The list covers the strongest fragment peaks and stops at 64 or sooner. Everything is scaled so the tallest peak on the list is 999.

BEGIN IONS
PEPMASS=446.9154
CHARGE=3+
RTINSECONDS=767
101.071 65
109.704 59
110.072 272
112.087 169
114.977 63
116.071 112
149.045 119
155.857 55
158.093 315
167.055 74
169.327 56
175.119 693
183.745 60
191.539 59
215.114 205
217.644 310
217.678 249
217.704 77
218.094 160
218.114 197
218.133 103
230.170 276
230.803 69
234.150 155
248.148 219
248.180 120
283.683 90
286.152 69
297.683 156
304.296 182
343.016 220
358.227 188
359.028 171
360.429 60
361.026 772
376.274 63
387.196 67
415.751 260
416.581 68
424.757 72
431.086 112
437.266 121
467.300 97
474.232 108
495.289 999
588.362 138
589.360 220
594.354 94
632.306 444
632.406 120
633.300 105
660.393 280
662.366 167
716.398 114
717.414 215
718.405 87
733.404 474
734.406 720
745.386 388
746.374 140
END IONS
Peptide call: [TMT6plex]-QHVLGTSPDR
Certainty: 0.98
Molecular formula: C54[13C]4H96N17[15N]O18 | Protein: Protein THEM6 (Them6, Q5XIE1) | Location: 153-162 | Taxon: Rattus norvegicus | Order not shown by the fragments: G5-T6, P8-D9
Peak assignments:
  495.289 b2
  175.119 y1
  632.306 y6
  745.386 y7
  158.093 y1-NH3
  230.170 cleaved tag
  110.072 imm H
  248.148 b2 2+
  358.227 b1
  112.087 imm R-NH3
  297.683 b3 2+
  474.232 y4
  467.300 a2
  594.354 b3
  387.196 y3
  101.071 imm Q

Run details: Sample origin: Rattus norvegicus. The sample: material: adenohypophysis; multiplexed conditions: negative control and GnRH (gonadorelin) treated. Proteins were digested with trypsin. Recorded with HCD fragmentation (instrument: Q Exactive HF).